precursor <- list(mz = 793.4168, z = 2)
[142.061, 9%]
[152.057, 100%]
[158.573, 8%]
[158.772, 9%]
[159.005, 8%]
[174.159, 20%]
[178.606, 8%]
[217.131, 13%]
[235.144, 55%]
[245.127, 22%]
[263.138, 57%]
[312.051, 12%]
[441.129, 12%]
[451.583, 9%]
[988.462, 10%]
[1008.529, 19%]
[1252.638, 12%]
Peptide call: VYAPFSGLGGVIYDK [60%]
Neutral mass: 1584.819 Da
Peak annotations:
1008.529: y10
1252.638: y12 +PF
263.138: b2 +VY
245.127: b2-H2O
235.144: a2

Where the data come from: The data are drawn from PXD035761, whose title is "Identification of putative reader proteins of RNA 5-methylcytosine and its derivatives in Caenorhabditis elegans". Species of origin: Caenorhabditis elegans. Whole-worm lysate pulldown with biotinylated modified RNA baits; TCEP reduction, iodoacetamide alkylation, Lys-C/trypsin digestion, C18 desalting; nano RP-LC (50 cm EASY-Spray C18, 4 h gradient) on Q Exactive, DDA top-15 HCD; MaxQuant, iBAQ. Sample conditions: material: whole worm lysate, RNA bait pulldown; time: gravid adult; medium: NGM plates with E. coli HB101. Proteolysis: trypsin. MS/MS acquired on Q Exactive. Fragments with a clear isotope pattern were recalculated as singly charged ions.